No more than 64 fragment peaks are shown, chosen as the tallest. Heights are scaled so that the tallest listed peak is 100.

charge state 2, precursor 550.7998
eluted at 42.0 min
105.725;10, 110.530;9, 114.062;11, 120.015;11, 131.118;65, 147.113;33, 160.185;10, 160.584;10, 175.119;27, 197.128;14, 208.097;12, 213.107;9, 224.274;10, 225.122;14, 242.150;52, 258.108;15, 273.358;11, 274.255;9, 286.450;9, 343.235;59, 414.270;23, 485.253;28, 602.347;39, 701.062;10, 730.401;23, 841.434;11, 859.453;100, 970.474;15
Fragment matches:
ion	m/z
y1	147.113
internal PV	197.128
b2-NH3	225.122
b2	242.150
internal QE	258.108
y3	343.235
y4	414.270
y9-H2O^2	485.253
y6	602.347
y7	730.401
y8-H2O	841.434
y8	859.453
y9-NH3	970.474
Assignment: LQEQSTAPVK - 99%
Modifications: none
Molecular formula: C47H81N13O17
Monoisotopic mass: 1099.5873 Da
Precursor error: -2.1 ppm
Explained intensity: 65%
Bond coverage: 6 of 9
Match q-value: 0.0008

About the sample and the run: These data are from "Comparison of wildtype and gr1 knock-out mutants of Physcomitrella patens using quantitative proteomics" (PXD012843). Origin (species): Physcomitrium patens. The proteins were cleaved with trypsin. Run on Q Exactive, fragmented with HCD.